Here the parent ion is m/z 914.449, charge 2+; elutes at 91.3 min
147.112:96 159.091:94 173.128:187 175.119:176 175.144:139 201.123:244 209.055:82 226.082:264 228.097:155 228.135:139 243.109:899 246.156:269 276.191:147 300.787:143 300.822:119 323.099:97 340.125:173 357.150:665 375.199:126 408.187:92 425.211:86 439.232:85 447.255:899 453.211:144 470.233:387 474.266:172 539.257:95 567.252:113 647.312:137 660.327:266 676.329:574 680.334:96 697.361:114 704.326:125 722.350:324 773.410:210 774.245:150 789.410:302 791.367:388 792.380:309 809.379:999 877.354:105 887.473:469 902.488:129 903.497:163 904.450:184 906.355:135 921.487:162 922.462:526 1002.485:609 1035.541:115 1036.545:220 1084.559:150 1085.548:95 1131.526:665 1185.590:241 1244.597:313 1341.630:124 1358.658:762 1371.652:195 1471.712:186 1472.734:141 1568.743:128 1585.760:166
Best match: NQNINLENN(+0.98)LGEVEAR (0.75); else NQNINLEN(+0.98)NLGEVEAR (0.25)
Protein: Keratin, type I cytoskeletal 18 (Krt18, Q5BJY9) | Protein positions: 308-323 | Precursor neutral mass: 1826.883 Da
Ions assigned (top candidate): 809.379 (b7-17), 243.109 (b2), 1358.658 (y12), 357.150 (b3), 1131.526 (y10), 1002.485 (y9), 470.233 (b4), 1244.597 (y11), 246.156 (y2), 660.327 (y6), 226.082 (b2-17), 773.410 (y7), 1471.712 (y13), 175.119 (y1), 340.125 (b3-17), 474.266 (y4), 1585.760 (y14), 453.211 (b4-17), 228.135 (NI internal), 1568.743 (y14-17), 375.199 (y3), 1341.630 (y12-17), 697.361 (b6), 567.252 (b5-17), 680.334 (b6-17)

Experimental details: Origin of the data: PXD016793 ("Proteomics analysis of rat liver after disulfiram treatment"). The sample was obtained from Rattus norvegicus. Experimental condition: strain: Sprague-Dawley; material: liver; treatment: none (standard diet alone); dose: 0 mg/kg body weight; medium: standard diet; time: 12 weeks. Proteolytic enzyme: trypsin. The peptide ions were fragmented by HCD; the mass spectrometer was Q Exactive.